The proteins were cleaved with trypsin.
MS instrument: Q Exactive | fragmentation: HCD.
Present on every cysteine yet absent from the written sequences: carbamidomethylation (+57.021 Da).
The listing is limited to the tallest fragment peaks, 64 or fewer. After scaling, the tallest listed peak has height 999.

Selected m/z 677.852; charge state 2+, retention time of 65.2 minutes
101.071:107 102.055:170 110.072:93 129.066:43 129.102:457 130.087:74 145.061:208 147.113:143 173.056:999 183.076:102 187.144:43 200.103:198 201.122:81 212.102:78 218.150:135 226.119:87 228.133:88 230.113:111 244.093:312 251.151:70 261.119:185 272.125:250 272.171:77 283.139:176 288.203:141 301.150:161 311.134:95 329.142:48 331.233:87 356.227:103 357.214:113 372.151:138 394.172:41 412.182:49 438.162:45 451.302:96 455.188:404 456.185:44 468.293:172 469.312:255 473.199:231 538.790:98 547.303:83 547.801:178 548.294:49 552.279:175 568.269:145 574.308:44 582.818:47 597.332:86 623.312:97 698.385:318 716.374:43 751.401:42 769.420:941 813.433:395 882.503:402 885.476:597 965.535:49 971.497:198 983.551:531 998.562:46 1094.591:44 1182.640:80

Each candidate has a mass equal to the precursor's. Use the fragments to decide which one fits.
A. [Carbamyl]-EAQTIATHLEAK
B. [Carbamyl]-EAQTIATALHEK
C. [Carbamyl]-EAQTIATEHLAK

C. Ion types: b and y; matched: 12 for A, 11 for B and 14 for C.

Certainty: 0.90
Marked peaks: 173.056 -> b1, 769.420 -> y7, 983.551 -> y9, 129.102 -> y1-18, 455.188 -> b4-18, 882.503 -> y8, 698.385 -> y6, 244.093 -> b2, 473.199 -> b4, 145.061 -> a1, 200.103 -> internal-AQ, 547.801 -> y10-17^2+, 283.139 -> internal-AQT-18, 468.293 -> y4, 102.055 -> imm. E, 301.150 -> internal-AQT, 568.269 -> b5-18, 147.113 -> y1, 372.151 -> b3, 218.150 -> y2, 230.113 -> internal-QT, 101.071 -> imm. Q, 110.072 -> imm. H, 331.233 -> y3, 597.332 -> y5, 547.303 -> y10-18^2+, 201.122 -> y2-17, 1182.640 -> y11, 212.102 -> internal-QT-18, 130.087 -> y1-17, 251.151 -> internal-HL, 965.535 -> y9-18, 582.818 -> y11-18^2+, 1094.591 -> y10-17